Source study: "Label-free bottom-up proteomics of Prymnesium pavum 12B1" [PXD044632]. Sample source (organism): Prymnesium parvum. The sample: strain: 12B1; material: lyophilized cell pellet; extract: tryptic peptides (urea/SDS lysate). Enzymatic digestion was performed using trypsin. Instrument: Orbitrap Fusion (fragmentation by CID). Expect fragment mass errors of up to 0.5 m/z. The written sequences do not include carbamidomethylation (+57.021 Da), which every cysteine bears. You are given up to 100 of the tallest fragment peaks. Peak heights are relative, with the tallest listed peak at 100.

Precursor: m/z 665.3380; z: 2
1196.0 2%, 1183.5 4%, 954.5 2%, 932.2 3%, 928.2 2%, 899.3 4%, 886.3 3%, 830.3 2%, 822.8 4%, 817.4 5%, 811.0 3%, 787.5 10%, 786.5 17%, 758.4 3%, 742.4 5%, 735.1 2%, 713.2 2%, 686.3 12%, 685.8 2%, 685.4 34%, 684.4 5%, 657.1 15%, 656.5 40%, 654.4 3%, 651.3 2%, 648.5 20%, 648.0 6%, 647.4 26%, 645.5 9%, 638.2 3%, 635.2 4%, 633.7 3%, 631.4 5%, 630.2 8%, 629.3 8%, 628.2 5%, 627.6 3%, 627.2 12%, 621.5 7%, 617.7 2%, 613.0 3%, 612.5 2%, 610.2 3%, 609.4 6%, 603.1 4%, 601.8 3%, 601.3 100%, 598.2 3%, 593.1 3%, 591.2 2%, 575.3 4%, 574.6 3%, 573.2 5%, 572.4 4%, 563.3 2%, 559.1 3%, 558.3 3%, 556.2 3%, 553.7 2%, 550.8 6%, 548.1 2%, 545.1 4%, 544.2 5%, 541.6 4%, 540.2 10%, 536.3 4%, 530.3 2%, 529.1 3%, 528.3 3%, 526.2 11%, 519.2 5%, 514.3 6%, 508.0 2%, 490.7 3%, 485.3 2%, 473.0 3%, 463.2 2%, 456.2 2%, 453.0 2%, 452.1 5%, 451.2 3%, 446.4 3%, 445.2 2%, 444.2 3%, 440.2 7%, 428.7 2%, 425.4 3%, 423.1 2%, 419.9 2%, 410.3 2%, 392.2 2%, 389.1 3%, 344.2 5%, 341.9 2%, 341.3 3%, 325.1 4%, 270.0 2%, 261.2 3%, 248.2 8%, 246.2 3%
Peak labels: y_2 +NK = 261.2; y_3 +Q = 389.1; y_6 +PAQ = 685.4; y_7 +T = 786.5; y_13²⁺ = 630.2; b_5 = 344.2; b_7 +SL = 544.2; b_8 +T = 645.5; b_9 +P = 742.4; b_13 = 1183.5; b_7-H2O = 526.2; b_8-H2O = 627.2; precursor-H2O²⁺ = 656.5; y_7 13C = 787.5
Likeliest peptide: ASAGGSLTPAQQNK (very strong)
Modifications: none; Molecular formula: C54H92N18O21; Monoisotopic mass: 1328.6684 Da; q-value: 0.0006; Stretches of unproven order: S2-G5, S6-L7, A10-Q11